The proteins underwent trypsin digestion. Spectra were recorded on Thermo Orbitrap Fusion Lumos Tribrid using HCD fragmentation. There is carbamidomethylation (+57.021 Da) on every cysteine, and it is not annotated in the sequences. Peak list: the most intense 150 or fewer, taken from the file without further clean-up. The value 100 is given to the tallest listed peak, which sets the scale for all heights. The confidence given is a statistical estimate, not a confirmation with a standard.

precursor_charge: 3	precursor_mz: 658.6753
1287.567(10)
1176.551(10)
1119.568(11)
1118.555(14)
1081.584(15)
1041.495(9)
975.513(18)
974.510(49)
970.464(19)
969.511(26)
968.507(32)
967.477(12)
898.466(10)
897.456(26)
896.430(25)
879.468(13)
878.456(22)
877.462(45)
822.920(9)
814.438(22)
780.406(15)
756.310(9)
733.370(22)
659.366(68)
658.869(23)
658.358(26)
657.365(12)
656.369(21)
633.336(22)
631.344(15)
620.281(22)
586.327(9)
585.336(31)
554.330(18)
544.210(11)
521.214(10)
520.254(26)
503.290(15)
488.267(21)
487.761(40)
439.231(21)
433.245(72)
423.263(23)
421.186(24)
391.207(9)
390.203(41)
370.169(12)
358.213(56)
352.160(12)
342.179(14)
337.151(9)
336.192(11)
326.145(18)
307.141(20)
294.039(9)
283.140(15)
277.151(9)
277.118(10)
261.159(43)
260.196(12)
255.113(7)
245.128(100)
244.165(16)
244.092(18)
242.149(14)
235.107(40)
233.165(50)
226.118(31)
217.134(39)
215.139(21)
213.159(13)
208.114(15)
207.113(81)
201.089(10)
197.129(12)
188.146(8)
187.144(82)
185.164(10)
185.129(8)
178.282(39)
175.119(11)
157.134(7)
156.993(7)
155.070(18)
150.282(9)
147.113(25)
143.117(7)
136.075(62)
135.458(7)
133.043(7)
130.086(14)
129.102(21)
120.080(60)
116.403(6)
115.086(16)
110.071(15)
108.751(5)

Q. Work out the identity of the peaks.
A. immonium F at 120.080; y1-H2O+ at 129.102; y1-NH3+ at 130.086; immonium C(cam) at 133.043; y1+ at 147.113; a2+ at 233.165; b2+ at 261.159; int(PQG) at 283.140; y2+ at 307.141; int(PPF) at 342.179; int(PFL) at 358.213; int(PQGS) at 370.169; b3+ at 390.203; b3+ 13C at 391.207; y3+ at 421.186; y7++ at 439.231; y8++ at 487.761; y8++ 13C at 488.267; b4+ at 503.290; y4+ at 520.254; int(PPFLV) at 554.330; b5+ at 631.344; y5+ at 633.336; y6+ at 780.406; y7+ at 877.462; y8+ at 974.510; y8+ 13C at 975.513; y10+ at 1118.555

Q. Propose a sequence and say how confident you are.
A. LFEIQPQGSPPFLVNCK
ID confidence: 0.99

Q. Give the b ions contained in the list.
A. b2, b3, b4 and b5.